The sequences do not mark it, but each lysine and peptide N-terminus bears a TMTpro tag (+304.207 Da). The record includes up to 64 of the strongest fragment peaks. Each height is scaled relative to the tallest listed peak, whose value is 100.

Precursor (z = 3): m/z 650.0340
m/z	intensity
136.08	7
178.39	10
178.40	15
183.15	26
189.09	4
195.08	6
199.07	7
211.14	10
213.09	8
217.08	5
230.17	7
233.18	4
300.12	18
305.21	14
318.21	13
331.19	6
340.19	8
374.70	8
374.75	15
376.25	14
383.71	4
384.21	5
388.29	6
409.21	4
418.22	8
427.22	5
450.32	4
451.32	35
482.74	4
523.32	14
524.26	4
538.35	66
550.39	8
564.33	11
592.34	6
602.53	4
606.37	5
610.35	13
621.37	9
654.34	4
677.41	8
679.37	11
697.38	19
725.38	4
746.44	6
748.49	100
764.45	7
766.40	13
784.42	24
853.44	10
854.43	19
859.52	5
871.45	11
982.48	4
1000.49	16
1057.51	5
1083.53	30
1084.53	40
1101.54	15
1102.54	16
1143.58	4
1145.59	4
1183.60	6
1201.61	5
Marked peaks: y4 (748.49), y2 (538.35), b8-18 13C (1084.53), y1 (451.32), b8-18 (1083.53), int(PL-28) (183.15), b5 (784.42), b4 (697.38), b7 (1000.49), b8 13C (1102.54), b8 (1101.54), y4^2+ (374.75), cleaved tag (305.21), b1 (376.25), b2 (523.32), b3 (610.35), b5-18 (766.40), b6 (871.45), b4-18 (679.37), b6-18 (853.44), int(PL) (211.14), int(SE-18) (199.07), b3-18 (592.34), int(SE) (217.08), int(SE-28) (189.09), b7-18 (982.48)
Putative peptide: AFSSSSETVPLSK [high]
Elemental formula: C74[13C]14H144N16[15N]4O28 | Calculated mass: 1947.0810 Da | Mass error: -0.4 ppm | Cleavages seen: 11 of 12 | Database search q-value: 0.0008 | Observed mass: 1947.080 Da

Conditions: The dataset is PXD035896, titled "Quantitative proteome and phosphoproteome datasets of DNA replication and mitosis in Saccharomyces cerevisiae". The sample was sourced from Saccharomyces cerevisiae. Experimental condition: strain: W303; material: cells; genotype: wild type; medium: YEPD (yeast extract, peptone, glucose); method: TMT isobaric labelling. Cleavage enzyme: trypsin. Tandem mass spectra were obtained by HCD.